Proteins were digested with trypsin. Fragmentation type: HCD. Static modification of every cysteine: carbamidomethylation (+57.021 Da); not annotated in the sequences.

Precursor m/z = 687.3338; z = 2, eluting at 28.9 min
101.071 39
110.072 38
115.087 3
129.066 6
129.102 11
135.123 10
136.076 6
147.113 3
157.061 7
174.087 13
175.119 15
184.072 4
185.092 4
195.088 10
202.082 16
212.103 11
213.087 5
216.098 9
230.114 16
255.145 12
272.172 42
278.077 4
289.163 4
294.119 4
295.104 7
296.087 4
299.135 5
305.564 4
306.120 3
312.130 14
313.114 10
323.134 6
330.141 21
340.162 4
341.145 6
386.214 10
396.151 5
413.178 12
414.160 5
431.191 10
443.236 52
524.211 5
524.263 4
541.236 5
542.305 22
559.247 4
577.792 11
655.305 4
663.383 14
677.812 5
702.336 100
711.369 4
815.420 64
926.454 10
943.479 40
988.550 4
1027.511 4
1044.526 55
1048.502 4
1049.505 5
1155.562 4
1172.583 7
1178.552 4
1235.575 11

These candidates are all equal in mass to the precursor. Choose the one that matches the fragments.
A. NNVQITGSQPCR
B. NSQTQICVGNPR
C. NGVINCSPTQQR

B (NSQTQICVGNPR). Matches (b and y ions) = 1 for A, 14 for B and 1 for C.

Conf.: confident
Annotated peaks: immonium Q (101.071) | a_2 (174.087) | y_1 (175.119) | b_2-H2O (184.072) | b_2 (202.082) | internal-NP (212.103) | internal-SQ (216.098) | internal-QT (230.114) | y_2-NH3 (255.145) | y_2 (272.172) | b_3-H2O (312.130) | b_3-NH3 (313.114) | b_3 (330.141) | y_3 (386.214) | b_4-H2O (413.178) | b_4-NH3 (414.160) | b_4 (431.191) | y_4 (443.236) | b_5-H2O (541.236) | y_5 (542.305) | b_5 (559.247) | y_10-H2O 2+ (577.792) | b_6-NH3 (655.305) | y_6 (702.336) | y_7 (815.420) | y_8-NH3 (926.454) | y_8 (943.479) | y_9 (1044.526) | y_10-NH3 (1155.562) | y_10 (1172.583)